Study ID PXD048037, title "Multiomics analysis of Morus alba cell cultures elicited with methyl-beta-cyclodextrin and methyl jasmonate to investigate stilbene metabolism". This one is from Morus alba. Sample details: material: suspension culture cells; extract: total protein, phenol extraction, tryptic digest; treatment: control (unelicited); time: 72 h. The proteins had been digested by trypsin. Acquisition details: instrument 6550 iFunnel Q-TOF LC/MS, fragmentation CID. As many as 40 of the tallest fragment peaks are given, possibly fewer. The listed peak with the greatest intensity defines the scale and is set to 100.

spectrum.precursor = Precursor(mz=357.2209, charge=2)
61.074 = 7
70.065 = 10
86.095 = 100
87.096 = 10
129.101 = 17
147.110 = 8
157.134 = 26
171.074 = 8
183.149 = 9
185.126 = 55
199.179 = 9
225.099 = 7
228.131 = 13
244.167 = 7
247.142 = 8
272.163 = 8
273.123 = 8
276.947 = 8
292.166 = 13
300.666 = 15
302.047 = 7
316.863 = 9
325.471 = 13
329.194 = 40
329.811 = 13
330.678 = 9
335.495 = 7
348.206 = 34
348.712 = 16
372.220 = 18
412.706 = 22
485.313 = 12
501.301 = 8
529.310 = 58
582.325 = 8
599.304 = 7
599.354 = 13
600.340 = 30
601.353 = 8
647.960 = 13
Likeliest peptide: LASIPGR - 90%
Modifications: none; Monoisotopic mass: 712.4232 Da; Precursor mass error: +5.7 ppm; Share of listed intensity explained: 54%; Cleavages seen: 4 of 6; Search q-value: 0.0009; Precursor neutral mass: 712.427 Da; Order not fixed by the main ion series: P5-R7
Explained peaks:
86.095	L/I immonium
529.310	y5
185.126	b2
329.194	y3
600.340	y6
157.134	a2
348.712	prec-NH3++
292.166	y6-NH3++
70.065	P immonium
272.163	b3
582.325	y6-H2O
244.167	a3